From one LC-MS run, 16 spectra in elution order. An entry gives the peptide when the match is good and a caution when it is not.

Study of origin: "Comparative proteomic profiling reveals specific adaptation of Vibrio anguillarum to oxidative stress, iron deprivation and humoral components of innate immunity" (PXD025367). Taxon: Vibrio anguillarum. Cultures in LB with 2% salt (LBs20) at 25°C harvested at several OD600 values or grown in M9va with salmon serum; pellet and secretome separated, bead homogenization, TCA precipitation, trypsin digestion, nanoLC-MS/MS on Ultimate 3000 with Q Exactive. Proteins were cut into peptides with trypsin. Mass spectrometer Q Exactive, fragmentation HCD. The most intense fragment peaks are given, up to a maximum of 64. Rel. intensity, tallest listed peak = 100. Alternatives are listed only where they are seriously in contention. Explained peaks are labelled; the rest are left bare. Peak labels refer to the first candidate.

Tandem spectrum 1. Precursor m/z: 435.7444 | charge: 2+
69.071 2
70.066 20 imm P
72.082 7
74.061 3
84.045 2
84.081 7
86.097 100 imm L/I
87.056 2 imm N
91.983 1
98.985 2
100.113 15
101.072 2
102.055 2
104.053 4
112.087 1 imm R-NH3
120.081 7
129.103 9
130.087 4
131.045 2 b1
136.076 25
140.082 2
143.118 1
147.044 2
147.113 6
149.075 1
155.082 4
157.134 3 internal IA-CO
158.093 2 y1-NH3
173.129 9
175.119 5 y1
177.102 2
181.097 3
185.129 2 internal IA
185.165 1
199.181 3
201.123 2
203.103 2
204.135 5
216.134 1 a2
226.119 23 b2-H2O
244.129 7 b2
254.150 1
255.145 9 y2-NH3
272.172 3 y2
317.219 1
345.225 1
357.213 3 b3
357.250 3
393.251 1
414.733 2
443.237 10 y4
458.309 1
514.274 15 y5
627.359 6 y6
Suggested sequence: (carb)-SIIAGNPR [probable]
Matched intensity: 60%
Organism: Vibrio anguillarum

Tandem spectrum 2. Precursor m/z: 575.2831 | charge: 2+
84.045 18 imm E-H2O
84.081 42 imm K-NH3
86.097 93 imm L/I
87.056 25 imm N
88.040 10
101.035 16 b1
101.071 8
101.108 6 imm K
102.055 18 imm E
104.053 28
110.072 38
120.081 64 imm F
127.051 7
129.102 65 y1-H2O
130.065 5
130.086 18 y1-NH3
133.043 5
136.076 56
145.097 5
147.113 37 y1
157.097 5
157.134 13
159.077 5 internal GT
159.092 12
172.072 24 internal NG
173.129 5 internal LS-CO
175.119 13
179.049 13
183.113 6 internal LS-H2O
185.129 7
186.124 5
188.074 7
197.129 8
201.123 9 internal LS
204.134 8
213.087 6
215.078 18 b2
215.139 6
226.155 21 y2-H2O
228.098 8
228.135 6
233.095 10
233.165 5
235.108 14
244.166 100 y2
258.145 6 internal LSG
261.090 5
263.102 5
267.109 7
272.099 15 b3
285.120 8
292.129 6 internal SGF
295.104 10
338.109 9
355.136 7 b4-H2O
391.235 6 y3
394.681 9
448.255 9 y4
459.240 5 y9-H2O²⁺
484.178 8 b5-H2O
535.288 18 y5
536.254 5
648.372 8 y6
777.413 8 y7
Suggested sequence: (carb)-GNGTELSGFPK [probable]
Matched intensity: 65%

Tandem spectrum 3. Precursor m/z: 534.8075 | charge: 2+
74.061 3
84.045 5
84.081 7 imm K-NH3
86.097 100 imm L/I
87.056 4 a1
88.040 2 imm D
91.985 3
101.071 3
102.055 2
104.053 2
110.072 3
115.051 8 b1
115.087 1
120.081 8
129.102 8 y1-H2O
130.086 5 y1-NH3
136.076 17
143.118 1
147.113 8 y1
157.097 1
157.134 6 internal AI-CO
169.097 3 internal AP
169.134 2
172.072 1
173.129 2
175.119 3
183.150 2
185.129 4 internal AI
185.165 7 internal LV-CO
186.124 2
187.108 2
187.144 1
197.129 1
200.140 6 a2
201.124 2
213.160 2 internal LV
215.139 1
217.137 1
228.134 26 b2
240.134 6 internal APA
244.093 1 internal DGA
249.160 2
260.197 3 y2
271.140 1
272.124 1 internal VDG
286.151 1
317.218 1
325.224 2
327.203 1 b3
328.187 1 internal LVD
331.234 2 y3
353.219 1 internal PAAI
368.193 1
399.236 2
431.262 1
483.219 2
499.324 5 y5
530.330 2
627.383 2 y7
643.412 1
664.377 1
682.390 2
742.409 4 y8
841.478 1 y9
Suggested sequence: (carb)-ALVDGAPAAIK [probable]
Matched intensity: 71%
Organism: Vibrio anguillarum

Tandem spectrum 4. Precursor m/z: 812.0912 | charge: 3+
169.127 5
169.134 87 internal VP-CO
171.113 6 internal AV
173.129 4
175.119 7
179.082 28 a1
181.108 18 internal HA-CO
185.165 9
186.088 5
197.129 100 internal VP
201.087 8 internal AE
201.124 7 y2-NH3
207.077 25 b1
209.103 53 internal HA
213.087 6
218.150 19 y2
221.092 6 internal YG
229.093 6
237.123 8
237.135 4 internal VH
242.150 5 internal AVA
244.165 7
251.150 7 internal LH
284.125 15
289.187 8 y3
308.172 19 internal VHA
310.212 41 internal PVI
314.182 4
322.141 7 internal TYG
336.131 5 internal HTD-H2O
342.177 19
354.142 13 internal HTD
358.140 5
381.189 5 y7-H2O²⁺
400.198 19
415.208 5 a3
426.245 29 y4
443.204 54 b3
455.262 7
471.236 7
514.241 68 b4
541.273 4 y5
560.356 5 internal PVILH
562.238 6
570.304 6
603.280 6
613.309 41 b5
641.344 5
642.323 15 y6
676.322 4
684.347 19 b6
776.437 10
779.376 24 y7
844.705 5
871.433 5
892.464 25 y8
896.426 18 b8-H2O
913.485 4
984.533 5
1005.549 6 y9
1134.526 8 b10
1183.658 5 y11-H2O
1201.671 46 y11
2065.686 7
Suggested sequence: (carb)-YVHAVAETYGVPVILHTDHAAK [probable]
Matched intensity: 81%
Organism: Vibrio anguillarum

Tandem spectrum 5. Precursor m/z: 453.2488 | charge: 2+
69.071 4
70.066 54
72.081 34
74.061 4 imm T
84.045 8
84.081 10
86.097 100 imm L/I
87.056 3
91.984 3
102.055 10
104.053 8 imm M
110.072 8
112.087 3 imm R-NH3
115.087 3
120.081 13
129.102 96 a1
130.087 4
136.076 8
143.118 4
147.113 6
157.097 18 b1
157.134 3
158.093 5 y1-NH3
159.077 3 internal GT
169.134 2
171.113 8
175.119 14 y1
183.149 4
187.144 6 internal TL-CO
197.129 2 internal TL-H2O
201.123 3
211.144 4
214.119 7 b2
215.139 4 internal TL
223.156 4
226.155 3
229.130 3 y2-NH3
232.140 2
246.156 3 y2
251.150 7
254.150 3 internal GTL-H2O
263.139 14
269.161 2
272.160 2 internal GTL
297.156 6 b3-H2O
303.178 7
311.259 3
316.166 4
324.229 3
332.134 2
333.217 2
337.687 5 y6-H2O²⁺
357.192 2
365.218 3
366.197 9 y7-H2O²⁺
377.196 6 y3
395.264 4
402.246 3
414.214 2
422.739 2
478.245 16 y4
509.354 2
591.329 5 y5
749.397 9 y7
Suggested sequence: (carb)-IGTLTMAR [probable]
Matched intensity: 56%
Organism: Vibrio anguillarum

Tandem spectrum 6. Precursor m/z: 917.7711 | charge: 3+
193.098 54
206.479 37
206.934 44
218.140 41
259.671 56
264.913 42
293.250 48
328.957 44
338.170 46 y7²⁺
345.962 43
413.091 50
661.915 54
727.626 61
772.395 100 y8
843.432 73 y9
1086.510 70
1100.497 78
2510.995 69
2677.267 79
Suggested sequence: IYGEIVGYGATSDGYDM(ox)VAPSGEGAVR isolated at M+1 [uncertain]

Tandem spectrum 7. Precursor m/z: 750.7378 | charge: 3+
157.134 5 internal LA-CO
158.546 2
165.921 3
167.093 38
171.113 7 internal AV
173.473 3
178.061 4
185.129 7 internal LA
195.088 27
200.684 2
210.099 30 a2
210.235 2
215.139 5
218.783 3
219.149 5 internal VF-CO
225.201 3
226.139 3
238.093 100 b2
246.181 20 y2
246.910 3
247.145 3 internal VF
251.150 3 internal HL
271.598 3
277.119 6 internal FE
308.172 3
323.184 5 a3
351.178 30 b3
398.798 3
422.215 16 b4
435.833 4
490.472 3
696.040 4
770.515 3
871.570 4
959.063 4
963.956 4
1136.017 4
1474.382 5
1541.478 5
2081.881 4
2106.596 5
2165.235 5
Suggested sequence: (carb)-GHLAVFEEALENVRPAVEVK [outside chance]

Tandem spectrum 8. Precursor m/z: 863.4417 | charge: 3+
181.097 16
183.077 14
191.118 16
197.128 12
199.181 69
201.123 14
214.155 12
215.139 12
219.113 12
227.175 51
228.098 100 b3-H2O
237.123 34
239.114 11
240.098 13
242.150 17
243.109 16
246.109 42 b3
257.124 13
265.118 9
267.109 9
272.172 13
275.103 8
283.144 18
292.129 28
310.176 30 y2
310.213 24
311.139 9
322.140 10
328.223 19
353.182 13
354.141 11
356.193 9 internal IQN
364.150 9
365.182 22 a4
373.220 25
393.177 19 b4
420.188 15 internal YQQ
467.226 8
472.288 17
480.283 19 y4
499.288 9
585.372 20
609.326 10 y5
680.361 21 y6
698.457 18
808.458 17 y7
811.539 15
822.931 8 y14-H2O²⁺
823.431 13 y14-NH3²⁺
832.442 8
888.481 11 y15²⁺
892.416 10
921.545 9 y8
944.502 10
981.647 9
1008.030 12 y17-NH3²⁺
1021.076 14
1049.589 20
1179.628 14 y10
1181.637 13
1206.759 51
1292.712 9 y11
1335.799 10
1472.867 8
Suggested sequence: SSAFYQQIQNQLEEIKAEGLYK isolated at M+1 [probable]
Matched intensity: 33%
Organism: Vibrio anguillarum

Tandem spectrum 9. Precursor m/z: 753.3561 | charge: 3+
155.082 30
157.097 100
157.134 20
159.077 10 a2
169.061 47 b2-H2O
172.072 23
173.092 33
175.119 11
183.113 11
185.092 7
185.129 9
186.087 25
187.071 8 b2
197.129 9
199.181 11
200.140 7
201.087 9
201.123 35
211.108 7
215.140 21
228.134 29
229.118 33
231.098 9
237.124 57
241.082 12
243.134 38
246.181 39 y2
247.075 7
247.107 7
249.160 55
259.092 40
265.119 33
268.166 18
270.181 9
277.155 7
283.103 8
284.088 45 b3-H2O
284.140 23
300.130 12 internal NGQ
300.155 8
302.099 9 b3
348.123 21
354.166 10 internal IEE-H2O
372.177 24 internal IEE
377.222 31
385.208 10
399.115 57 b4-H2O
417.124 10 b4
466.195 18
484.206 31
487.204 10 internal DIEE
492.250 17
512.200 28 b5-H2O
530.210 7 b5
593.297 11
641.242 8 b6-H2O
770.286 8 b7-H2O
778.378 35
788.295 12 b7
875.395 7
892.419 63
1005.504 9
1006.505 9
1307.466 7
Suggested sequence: EGDDIEELATYINGQTDM(ox)VK isolated at M+1 [uncertain] / EGDDIEELATYIN(deam)GQTDM(ox)VK [outside chance]

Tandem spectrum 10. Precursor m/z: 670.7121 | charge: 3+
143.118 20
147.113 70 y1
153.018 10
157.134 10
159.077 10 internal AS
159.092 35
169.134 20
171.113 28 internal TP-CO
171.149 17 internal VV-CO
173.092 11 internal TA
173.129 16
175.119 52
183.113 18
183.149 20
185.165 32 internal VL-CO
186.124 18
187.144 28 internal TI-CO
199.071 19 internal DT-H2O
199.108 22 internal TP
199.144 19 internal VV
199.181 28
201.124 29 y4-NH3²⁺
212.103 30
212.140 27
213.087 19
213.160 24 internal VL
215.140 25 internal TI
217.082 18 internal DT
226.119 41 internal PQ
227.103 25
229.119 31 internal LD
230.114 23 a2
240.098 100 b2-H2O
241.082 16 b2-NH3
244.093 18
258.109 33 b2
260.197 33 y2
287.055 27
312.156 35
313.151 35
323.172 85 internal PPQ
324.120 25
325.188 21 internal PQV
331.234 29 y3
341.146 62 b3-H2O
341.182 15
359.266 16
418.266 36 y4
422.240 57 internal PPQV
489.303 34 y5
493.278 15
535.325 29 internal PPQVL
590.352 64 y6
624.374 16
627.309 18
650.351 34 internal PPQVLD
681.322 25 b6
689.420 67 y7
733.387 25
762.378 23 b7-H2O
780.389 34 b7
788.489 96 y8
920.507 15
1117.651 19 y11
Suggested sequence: EQTPPQVLDTIVVTASALK [secure]
Matched intensity: 69%
Organism: Vibrio anguillarum
Cleavage: one end was not made by the enzyme

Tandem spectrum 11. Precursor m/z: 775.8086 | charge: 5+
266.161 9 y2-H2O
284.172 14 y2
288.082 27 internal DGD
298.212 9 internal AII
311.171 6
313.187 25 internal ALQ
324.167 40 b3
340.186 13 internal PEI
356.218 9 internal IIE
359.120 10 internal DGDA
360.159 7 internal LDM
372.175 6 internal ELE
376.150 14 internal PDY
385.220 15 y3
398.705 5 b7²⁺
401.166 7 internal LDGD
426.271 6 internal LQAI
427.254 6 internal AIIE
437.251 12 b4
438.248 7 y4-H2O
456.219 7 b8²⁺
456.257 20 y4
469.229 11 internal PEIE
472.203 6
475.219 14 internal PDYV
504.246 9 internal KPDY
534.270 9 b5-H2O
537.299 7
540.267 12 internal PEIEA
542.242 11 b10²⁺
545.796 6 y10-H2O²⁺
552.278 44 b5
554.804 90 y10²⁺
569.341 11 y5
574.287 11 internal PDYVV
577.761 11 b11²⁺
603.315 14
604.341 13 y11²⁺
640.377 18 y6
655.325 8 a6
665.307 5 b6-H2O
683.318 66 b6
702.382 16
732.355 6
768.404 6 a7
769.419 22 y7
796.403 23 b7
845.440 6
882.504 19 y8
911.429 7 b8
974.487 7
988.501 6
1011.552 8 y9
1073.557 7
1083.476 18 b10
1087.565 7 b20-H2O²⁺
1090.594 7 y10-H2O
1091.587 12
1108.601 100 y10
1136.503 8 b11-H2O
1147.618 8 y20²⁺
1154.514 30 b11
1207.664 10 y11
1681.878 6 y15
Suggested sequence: SHVLDMLDGDALQAIIELEKPDYVVPEIEAIATHK isolated at M+2 [probable]
Matched intensity: 90%
Organism: Vibrio anguillarum

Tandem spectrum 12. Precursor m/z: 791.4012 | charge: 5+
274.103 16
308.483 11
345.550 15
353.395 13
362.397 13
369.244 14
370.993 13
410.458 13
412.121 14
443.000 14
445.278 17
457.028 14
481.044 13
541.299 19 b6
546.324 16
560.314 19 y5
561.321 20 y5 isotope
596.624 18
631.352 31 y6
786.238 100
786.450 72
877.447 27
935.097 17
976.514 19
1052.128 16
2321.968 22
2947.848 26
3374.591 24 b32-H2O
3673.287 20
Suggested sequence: AGVELAFEAMTASGIVEESAYYESLHELPLIANTVAR isolated at M+1 [uncertain]

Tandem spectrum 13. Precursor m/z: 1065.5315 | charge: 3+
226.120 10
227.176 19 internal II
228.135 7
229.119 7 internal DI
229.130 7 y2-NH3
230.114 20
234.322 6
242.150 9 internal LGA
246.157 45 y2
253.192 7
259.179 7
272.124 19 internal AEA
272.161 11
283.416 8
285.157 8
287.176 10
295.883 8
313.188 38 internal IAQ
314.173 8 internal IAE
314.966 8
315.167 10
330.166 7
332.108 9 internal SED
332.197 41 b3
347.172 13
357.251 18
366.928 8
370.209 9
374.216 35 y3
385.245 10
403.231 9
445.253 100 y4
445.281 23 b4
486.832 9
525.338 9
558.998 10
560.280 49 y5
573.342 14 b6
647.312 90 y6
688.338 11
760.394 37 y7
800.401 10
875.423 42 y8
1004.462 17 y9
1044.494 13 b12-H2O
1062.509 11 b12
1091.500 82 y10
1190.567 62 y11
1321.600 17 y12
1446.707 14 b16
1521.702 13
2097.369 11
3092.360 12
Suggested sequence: IAFLGAGSAGC(cam)GIAEAIIAQMVSEDISDAQAR isolated at M+2 [probable] / IAFLGAGSAGC(cam)GIAEAIIAQ(deam)MVSEDISDAQAR isolated at M+1 [outside chance]
Matched intensity: 74%
Organism: Vibrio anguillarum

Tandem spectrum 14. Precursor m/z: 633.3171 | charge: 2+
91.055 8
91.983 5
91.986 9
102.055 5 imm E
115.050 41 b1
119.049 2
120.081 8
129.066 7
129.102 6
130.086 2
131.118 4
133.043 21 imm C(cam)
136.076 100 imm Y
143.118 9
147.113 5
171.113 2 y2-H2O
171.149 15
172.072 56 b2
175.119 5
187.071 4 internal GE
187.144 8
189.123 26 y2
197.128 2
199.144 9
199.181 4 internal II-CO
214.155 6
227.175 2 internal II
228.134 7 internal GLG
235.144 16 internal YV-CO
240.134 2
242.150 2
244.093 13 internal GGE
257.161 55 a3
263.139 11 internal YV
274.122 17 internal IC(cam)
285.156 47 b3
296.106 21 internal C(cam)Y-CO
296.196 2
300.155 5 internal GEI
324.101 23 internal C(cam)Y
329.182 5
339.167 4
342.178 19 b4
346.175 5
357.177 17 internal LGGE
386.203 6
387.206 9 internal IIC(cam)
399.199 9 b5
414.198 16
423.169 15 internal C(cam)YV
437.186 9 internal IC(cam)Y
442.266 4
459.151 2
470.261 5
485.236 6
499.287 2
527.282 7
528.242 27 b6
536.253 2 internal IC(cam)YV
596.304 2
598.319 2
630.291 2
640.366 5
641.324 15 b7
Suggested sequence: (carb)-AGLGGEIIC(cam)YVA [probable]
Matched intensity: 76%
Organism: Vibrio anguillarum

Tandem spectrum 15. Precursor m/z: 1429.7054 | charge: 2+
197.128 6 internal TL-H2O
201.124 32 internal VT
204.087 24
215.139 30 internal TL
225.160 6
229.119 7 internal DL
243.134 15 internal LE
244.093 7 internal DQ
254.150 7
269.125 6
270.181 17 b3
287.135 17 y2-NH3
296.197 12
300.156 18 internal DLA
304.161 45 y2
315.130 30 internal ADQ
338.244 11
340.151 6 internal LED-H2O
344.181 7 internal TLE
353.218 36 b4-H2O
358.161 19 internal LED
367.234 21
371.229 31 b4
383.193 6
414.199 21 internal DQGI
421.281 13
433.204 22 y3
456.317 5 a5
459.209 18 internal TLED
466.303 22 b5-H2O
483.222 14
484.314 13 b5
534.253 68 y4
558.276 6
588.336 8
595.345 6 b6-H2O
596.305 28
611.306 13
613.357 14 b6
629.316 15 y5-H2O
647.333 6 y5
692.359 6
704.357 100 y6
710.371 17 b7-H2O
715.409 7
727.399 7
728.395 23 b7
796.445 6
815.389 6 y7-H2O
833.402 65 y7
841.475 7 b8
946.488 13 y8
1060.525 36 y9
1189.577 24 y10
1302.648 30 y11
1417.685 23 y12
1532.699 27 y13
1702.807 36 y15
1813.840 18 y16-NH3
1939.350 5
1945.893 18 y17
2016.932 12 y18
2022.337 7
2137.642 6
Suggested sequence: GIVTLEDLADQGIDDLENIEGLTEER isolated at M+1 [secure]
Matched intensity: 82%
Organism: Vibrio anguillarum

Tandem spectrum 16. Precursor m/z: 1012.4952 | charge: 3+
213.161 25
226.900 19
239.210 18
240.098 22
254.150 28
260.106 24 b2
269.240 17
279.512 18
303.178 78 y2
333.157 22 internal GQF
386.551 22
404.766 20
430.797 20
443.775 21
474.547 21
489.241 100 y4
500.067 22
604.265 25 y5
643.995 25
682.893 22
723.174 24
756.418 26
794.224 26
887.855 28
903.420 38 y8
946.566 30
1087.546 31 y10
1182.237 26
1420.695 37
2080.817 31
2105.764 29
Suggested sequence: VC(cam)EDQDIAEAALSLVGQFALAEVDGEQR isolated at M+2 [uncertain]